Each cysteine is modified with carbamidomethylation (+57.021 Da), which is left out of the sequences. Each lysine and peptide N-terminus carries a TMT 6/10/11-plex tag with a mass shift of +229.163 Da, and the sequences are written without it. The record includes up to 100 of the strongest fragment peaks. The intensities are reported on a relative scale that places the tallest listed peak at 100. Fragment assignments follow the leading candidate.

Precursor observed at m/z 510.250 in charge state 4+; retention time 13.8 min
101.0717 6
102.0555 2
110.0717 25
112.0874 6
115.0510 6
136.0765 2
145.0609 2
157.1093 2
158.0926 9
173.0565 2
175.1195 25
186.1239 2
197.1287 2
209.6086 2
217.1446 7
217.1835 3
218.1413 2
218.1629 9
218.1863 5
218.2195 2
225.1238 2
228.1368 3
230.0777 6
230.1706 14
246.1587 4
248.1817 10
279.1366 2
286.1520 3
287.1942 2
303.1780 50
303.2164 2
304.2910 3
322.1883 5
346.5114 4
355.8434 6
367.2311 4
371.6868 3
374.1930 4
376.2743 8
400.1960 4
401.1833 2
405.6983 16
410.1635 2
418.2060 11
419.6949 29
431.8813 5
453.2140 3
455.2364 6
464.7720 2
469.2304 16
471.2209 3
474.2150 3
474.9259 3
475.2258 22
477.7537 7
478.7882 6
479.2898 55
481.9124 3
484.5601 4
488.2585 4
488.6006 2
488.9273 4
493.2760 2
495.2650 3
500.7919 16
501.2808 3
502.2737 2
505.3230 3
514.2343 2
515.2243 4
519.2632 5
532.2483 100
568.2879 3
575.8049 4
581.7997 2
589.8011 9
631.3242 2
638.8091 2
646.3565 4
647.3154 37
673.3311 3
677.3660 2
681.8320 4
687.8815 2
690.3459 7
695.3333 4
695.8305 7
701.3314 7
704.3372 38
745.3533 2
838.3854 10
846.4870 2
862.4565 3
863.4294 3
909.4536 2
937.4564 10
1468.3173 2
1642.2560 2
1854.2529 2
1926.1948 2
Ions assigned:
175.1195: y1 +R
246.1587: y2 +A
303.1780: y3 +G
418.2060: y4 +D
209.6086: y4++
475.2258: y5 +G
532.2483: y6 +G
631.3242: y7 +V
745.3533: y8 +N
367.2311: b1 +H
701.3314: b4 +SSC
838.3854: b5 +H
419.6949: b5++
937.4564: b6 +V
469.2304: b6++
355.8434: b7+++ +Q
589.8011: b8++ +L
647.3154: b9++ +D
431.8813: b9+++
704.3372: b10++ +N
157.1093: y1-H2O
158.0926: y1-NH3
286.1520: y3-NH3
400.1960: y4-H2O
401.1833: y4-NH3
514.2343: y6-H2O
515.2243: y6-NH3
638.8091: b9-NH3++
695.3333: b10-H2O++
695.8305: b10-NH3++
673.3311: a4
909.4536: a6
115.0510: internal-GG
145.0609: internal-GD-CO
173.0565: internal-GD
228.1368: internal-VQ
230.0777: internal-DN
471.2209: internal-QLDN
101.0717: Q immonium
110.0717: H immonium
112.0874: R-NH3 immonium
230.1706: intact tag
Possible identities:
1. HSSCHVQLDNVGGDGAR (secure, 99%)
Modified residues: only the fixed ones
Molecular formula: C79[13C]4H133N28[15N]O29S
Share of listed intensity explained: 65%
Bond coverage: 14 of 16
Observed mass: 2036.971 Da

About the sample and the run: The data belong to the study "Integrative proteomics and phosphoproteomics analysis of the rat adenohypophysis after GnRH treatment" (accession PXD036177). Source species: Rattus norvegicus. Conditions of this sample: material: adenohypophysis; multiplexed conditions: negative control and GnRH (gonadorelin) treated. The digesting enzyme was trypsin. Data were collected with HCD fragmentation on Q Exactive HF.